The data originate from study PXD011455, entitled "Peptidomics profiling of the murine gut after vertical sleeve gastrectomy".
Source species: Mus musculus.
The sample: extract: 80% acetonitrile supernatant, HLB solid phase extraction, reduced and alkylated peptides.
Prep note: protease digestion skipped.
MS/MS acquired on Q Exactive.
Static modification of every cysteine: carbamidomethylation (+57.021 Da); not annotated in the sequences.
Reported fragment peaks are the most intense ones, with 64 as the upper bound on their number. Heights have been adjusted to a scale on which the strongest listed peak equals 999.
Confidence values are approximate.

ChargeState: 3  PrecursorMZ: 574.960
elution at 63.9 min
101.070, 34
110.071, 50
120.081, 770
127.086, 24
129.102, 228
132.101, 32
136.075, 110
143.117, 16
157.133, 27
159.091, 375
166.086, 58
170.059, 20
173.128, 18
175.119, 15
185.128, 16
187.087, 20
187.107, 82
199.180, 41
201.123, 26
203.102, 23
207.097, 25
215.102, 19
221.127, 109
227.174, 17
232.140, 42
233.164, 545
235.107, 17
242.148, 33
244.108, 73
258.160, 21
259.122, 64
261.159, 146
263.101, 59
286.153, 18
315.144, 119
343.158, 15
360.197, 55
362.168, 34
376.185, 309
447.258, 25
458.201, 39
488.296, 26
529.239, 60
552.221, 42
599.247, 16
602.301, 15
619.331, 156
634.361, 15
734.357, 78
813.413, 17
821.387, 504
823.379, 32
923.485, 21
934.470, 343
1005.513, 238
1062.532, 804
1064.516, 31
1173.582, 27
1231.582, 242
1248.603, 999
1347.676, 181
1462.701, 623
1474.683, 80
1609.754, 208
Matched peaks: y1 +R (175.119); y2 +G (232.140); y3 +Q (360.197); y4 +K (488.296); y5 +M (619.331); y6 +D (734.357); y7 +S (821.387); y8 +I (934.470); y9 +A (1005.513); y10 +G (1062.532); y11 +W (1248.603); y12 +V (1347.676); y13 +D (1462.701); y14 +F (1609.754); b2 +LF (261.159); b3 +D (376.185); y5-NH3 (602.301); y11-NH3 (1231.582); b13-NH3 (1474.683); a2 (233.164); int. AI-CO (157.133); int. IS-CO (173.128); int. AI (185.128); int. DV-CO (187.107); int. IS (201.123); int. DV (215.102); int. FD-CO (235.107); int. GAI (242.148); int. WG (244.108); int. VW-CO (258.160); int. FD (263.101); int. VW (286.153); int. WGA (315.144); int. FDV (362.168); int. DVWG (458.201); imm(Q) (101.070); imm(F) (120.081); imm(W) (159.091)
Proposed sequence: LFDVWGAISDMKQGR
Confidence: 99%
Intensity explained: 87% | Backbone bonds with an ion: 14 of 14 | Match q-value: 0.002 | Neutral mass: 1721.858 Da